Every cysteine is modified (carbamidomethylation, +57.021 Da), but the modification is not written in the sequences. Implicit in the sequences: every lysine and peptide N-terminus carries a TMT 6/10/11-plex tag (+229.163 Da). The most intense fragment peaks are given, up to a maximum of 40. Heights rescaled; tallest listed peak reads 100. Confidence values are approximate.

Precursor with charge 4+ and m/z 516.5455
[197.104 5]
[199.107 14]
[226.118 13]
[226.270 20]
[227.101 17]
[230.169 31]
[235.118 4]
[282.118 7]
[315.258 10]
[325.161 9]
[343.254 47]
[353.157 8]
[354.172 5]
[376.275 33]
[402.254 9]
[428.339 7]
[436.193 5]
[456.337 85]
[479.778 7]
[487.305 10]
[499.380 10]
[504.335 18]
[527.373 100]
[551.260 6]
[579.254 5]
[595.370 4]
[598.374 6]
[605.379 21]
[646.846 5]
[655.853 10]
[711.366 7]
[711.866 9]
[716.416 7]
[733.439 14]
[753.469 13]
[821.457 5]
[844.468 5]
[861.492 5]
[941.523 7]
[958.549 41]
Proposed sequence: LLAPEAGSHPQQTQK
Probability correct: 99%
Molecular formula: C85[13C]8H153N23[15N]2O27; Precursor error: -2.3 ppm; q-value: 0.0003; Protein match: Torsin-1A-interacting protein 2 (TOR1AIP2, Q8NFQ8); Taxon: Homo sapiens; Order not fixed by the main ion series: P4-E5, A6-H9
Fragment annotation:
[197.104 5] <?>
[199.107 14] <internal PE-CO>
[226.118 13] <internal PQ>
[226.270 20] <?>
[227.101 17] <internal PE>
[230.169 31] <intact tag>
[235.118 4] <internal HP>
[282.118 7] <internal GSH>
[315.258 10] <a1>
[325.161 9] <?>
[343.254 47] <b1>
[353.157 8] <internal AGSH>
[354.172 5] <?>
[376.275 33] <y1>
[402.254 9] <?>
[428.339 7] <a2>
[436.193 5] <?>
[456.337 85] <b2>
[479.778 7] <y6++>
[487.305 10] <y2-NH3>
[499.380 10] <a3>
[504.335 18] <y2>
[527.373 100] <b3>
[551.260 6] <?>
[579.254 5] <internal PEAGSH>
[595.370 4] <?>
[598.374 6] <?>
[605.379 21] <y3>
[646.846 5] <y10-H2O++>
[655.853 10] <y10++>
[711.366 7] <y11-H2O++>
[711.866 9] <y11-NH3++>
[716.416 7] <y4-NH3>
[733.439 14] <y4>
[753.469 13] <b5>
[821.457 5] <?>
[844.468 5] <?>
[861.492 5] <y5>
[941.523 7] <y6-NH3>
[958.549 41] <y6>

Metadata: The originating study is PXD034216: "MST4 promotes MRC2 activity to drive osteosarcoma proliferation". Sample source (organism): Homo sapiens. Experimental condition: strain: SaOS-2; material: osteosarcoma cells; tmt mix: MST4 overexpression and empty vector control, three replicates each. The digest was prepared with trypsin. Recorded with HCD fragmentation (instrument: Orbitrap Fusion).